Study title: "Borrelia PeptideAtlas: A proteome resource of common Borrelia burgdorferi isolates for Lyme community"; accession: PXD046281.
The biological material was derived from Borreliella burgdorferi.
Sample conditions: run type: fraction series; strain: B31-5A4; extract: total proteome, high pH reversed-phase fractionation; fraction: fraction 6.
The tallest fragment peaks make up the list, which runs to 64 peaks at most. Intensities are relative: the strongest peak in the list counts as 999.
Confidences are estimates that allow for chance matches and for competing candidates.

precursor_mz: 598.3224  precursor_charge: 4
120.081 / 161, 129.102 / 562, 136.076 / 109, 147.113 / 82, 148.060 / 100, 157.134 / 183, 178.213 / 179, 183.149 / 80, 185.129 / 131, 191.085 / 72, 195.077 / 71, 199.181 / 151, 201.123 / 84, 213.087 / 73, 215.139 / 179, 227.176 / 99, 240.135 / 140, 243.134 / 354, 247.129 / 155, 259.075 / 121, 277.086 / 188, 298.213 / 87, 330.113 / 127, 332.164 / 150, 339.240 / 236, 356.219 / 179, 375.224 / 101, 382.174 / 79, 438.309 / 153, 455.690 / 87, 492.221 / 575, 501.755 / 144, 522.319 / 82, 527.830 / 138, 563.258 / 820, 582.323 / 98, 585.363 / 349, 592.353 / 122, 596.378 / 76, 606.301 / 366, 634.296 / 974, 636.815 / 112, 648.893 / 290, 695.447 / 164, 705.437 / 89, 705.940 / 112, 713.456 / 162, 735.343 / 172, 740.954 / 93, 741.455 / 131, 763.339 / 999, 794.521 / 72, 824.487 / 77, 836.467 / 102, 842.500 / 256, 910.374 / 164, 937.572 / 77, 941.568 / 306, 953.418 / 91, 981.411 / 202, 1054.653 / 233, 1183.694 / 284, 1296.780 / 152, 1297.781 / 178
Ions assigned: 148.060 is y1 | 247.129 is y2 | 375.224 is y3 | 585.363 is y5 | 713.456 is y6 | 842.500 is y7 | 941.568 is y8 | 1054.653 is y9 | 527.830 is y9 2+ | 1183.694 is y10 | 592.353 is y10 2+ | 1296.780 is y11 | 648.893 is y11 2+ | 705.437 is y12 2+ | 740.954 is y13 2+ | 492.221 is b4 | 563.258 is b5 | 634.296 is b6 | 763.339 is b7 | 382.174 is b7 2+ | 910.374 is b8 | 455.690 is b8 2+ | 981.411 is b9 | 695.447 is y6-H2O | 824.487 is y7-H2O | 606.301 is a6 | 735.343 is a7 | 953.418 is a9 | 582.323 is precursor-CH4SO 4+ | 157.134 is internal-AI-CO | 185.129 is internal-AI | 199.181 is internal-IL-CO | 215.139 is internal-LE-CO | 227.176 is internal-IL | 243.134 is internal-LE | 259.075 is internal-EM[+15.9949]-H2O | 277.086 is internal-EM[+15.9949] | 298.213 is internal-AIL | 332.164 is internal-M[+15.9949]AI | 339.240 is internal-KPL | 356.219 is internal-ILE | 438.309 is internal-PLKV | 136.076 is imm. Y | 705.940 is y12 2+ 13C | 741.455 is y13 2+ 13C | 1297.781 is y11 13C
Top hit: RYGDAAEM[+15.9949]AILELVEKPLKVE [almost certain, 99%]
PTMs: oxidation on M8 | Calculated monoisotopic mass: 2389.2563 Da | Explained intensity: 82% | Observed mass: 2389.260 Da